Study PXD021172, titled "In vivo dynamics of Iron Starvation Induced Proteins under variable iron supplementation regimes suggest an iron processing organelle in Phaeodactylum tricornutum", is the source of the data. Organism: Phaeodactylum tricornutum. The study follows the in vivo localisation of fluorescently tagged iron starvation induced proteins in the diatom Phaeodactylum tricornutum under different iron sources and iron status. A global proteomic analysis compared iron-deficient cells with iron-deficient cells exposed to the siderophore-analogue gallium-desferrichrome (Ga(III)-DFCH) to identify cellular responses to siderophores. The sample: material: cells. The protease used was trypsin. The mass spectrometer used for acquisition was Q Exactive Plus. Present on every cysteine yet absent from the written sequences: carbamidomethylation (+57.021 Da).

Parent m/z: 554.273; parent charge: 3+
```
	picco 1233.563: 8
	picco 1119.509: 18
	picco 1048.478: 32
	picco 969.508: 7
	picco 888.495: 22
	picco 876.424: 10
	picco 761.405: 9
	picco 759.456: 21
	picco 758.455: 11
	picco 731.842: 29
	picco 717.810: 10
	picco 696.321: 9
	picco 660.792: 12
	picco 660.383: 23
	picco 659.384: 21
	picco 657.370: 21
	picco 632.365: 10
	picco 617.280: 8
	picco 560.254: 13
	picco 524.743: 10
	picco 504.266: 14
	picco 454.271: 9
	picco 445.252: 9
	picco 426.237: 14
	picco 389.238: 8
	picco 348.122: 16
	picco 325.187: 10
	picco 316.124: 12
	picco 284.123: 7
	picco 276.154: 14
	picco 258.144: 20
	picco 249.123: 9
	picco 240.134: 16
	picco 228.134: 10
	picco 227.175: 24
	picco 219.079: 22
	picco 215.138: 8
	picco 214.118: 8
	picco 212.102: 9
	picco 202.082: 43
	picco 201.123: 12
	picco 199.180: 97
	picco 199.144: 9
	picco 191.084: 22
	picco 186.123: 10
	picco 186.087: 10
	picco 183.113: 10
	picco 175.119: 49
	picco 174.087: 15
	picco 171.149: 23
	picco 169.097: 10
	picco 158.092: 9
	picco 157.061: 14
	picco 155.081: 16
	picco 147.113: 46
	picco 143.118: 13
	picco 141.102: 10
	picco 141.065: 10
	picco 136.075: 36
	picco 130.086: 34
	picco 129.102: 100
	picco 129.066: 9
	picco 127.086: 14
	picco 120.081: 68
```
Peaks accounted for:
mz,ion
129.102,y1-H2O
130.086,y1-NH3
147.113,y1
199.180,a2
227.175,b2
258.144,y2-H2O
276.154,y2
316.124,NSN internal
389.238,y3
504.266,y4
524.743,y9++
560.254,y10++
617.280,y11++
632.365,y5
660.792,y12++
717.810,y13++
761.405,y6
876.424,y7
1048.478,y9
1119.509,y10
1233.563,y11
Best match: LLNSNAGDDEKDIEK
P(correct): 0.99
Cleavages seen: 12 of 14
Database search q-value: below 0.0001
Species: Phaeodactylum tricornutum
Precursor neutral mass: 1659.797 Da
Further peaks fit a co-eluting peptide: M[Oxidation]AEVTIAAQR (2+, m/z 553.28): y1 175.119, b2 219.079, b3 348.122, y4 445.252, y6 659.384, y7 758.455